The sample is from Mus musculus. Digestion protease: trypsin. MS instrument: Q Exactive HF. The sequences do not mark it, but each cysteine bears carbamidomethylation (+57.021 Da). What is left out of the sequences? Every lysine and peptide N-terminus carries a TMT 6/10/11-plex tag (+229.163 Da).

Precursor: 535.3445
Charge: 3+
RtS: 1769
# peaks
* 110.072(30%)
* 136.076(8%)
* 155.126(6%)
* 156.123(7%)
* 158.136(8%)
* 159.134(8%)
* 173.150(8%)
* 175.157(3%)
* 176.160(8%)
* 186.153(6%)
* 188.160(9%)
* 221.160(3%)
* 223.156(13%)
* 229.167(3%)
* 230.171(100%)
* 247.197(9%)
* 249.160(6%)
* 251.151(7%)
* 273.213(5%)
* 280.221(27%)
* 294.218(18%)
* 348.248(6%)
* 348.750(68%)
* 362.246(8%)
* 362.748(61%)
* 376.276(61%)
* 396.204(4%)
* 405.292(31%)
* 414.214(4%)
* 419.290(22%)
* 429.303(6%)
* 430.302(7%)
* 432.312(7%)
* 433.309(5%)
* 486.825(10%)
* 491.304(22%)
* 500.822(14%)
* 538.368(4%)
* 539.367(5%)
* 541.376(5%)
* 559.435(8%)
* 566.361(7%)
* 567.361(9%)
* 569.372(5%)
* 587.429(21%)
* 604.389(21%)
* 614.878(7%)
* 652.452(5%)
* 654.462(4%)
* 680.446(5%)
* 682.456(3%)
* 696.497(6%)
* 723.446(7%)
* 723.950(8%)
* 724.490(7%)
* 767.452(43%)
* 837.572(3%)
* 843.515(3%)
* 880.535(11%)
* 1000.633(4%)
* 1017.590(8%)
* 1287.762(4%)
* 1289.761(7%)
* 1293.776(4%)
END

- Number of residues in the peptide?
  7 residues in total.

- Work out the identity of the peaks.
  - y1, 376.276
- y2, 491.304
- y3, 604.389
- y4, 767.452
- y5, 880.535
- y6, 1017.590
- b1, 587.429
- b1^2+, 294.218
- b2, 724.490
- b2^2+, 362.748
- b3, 837.572
- b3^2+, 419.290
- b4, 1000.633
- b4^2+, 500.822
- b6^2+, 614.878
- a1, 559.435
- a2, 696.497
- internal-HI-CO, 223.156
- internal-HI, 251.151
- internal-HIY, 414.214
- H immonium, 110.072
- Y immonium, 136.076
- tag ion, 230.171

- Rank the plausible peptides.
  KHIYIDK, probability 99%

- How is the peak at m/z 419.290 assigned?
  The signal at m/z 419.290 corresponds to b3^2+, namely the first 3 residues (KHI), charge 2+.

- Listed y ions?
  y1, y2, y3, y4, y5 and y6.